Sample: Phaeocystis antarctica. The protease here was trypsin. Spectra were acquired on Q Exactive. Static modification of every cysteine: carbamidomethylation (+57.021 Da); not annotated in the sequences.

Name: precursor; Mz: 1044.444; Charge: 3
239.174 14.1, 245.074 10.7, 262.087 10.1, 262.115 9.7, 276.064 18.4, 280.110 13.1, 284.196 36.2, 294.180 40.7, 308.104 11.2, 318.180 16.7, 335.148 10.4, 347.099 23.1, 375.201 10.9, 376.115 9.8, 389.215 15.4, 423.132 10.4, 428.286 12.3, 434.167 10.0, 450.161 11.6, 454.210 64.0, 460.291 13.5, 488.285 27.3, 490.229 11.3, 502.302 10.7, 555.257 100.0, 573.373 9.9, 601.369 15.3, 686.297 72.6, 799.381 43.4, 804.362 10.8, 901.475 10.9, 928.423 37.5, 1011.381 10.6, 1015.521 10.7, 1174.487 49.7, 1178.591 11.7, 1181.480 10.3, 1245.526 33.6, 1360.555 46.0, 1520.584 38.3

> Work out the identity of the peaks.
294.180 = y2 +FK; 454.210 = y3 +C; 555.257 = y4 +T; 686.297 = y5 +M; 799.381 = y6 +L; 928.423 = y7 +E; 1174.487 = y9 +MD; 1245.526 = y10 +A; 1360.555 = y11 +D; 1520.584 = y12 +C; 284.196 = b3 +VAI; 488.285 = b5 +FG; 601.369 = b6 +L; 901.475 = b9 +GDQ; 1015.521 = b11 +GG; 460.291 = a5; 573.373 = a6; 245.074 = internal-DE; 262.087 = internal-TC; 276.064 = internal-CD; 280.110 = internal-FC-CO; 308.104 = internal-FC; 318.180 = internal-IFG; 347.099 = internal-CDA; 375.201 = internal-FGLG; 376.115 = internal-MDE; 389.215 = internal-AIFG; 423.132 = internal-FCD; 434.167 = internal-GDNF; 450.161 = internal-YGDN

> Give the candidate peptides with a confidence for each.
#1 VAIFGLGDQGGYGDNFCDAMDELMTCFK 99%

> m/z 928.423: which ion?
The signal at m/z 928.423 is annotated y7: the last 7 residues (ELMTCFK), charge 1+.

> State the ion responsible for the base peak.
The m/z 555.257 peak is y4, meaning the last 4 residues (TCFK), charge 1+.

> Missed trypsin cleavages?
Missed cleavages: none.

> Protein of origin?
Flavodoxin-like domain-containing protein (PANT1444_LOCUS19329, A0A6T7TZC0), residues 117 to 144.